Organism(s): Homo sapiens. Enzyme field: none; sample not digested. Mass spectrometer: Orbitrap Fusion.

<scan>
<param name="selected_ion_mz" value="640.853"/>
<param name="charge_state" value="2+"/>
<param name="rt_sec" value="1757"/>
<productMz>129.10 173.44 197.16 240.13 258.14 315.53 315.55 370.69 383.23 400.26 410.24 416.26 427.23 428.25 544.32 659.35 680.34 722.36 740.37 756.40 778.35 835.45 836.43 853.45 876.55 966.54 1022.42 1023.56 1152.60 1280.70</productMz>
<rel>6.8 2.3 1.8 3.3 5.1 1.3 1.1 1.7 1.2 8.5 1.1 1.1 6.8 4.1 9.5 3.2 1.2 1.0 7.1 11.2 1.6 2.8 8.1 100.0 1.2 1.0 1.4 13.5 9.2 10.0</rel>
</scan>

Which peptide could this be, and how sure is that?
KEGIPPDQQRL
Probability correct: 0.99

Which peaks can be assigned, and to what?
416.26 -> y3; 544.32 -> y4; 659.35 -> y5; 756.40 -> y6; 853.45 -> y7; 427.23 -> y7++; 966.54 -> y8; 1023.56 -> y9; 1152.60 -> y10; 258.14 -> b2; 428.25 -> b4; 835.45 -> y7-H2O; 836.43 -> y7-NH3; 240.13 -> b2-H2O; 410.24 -> b4-H2O; 400.26 -> a4; 1280.70 -> precursor; 722.36 -> int(PPDQQR)

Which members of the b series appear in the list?
b2 and b4.

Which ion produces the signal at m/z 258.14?
m/z 258.14, ion b2, the first 2 residues (KE), charge 1+.

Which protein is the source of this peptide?
Ubiquitin-ribosomal protein eL40 fusion protein (UBA52, P62987), residues 33 to 43 (shared; other genes: 3).